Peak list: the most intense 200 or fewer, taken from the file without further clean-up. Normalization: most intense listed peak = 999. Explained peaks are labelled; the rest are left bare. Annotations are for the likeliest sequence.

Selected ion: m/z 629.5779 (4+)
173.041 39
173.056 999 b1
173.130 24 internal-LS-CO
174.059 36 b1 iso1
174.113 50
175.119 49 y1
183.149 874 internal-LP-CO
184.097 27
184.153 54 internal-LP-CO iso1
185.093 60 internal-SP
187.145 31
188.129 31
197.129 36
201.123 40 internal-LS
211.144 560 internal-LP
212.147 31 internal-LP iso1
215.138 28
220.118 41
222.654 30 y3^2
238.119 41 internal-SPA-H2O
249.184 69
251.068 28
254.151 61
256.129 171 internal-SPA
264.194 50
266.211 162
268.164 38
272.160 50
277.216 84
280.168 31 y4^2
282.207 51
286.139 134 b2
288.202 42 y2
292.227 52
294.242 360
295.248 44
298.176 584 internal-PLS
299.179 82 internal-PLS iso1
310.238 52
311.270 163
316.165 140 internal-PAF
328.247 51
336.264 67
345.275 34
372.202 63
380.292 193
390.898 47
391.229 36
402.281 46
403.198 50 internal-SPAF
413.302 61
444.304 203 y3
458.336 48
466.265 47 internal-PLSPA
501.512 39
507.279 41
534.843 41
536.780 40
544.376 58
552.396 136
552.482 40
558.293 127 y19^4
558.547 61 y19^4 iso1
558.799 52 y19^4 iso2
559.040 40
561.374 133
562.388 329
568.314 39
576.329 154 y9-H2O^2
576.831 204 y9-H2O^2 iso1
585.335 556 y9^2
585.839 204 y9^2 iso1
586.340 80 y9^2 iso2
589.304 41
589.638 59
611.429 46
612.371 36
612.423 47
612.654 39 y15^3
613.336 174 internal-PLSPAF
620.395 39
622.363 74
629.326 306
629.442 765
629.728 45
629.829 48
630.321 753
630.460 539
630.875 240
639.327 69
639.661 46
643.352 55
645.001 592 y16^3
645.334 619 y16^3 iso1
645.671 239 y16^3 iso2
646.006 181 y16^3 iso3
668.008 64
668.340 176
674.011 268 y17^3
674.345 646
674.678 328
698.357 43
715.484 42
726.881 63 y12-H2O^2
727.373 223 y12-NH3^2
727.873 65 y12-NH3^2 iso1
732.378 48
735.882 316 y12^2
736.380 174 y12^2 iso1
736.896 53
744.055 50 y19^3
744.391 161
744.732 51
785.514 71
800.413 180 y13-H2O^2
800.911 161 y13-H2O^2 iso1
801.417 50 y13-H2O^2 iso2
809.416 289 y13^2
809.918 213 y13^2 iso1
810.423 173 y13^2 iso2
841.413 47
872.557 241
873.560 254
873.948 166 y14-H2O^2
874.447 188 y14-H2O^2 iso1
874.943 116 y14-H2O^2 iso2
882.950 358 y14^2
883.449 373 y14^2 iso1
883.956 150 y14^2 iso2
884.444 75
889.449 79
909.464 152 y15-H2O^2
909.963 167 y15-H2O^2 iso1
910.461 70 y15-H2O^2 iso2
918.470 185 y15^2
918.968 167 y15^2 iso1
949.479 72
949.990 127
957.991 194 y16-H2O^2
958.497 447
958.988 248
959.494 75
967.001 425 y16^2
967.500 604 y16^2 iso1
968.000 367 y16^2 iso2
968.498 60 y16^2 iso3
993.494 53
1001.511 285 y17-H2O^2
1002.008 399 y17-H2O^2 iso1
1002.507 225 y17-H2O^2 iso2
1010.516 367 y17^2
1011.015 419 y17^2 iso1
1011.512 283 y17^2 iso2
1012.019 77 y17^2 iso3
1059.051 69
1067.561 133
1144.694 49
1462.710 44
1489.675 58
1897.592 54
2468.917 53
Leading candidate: (carb)-ELPLSPAFFGEDGIFRHDRLR 99%
Modifications: carbamylation on the N-terminus
Chemical formula: C114H171N33O32
Precursor mass error: +2.3 ppm
Matched intensity: 60%

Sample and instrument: The sample material stems from Homo sapiens. Recorded for this sample: strain: U2OS; treatment: hydroxyurea; time: 2 h; extract: His10-SUMO-2 conjugate purification (denaturing). Proteolytic enzyme: trypsin. Peptides were fragmented with HCD.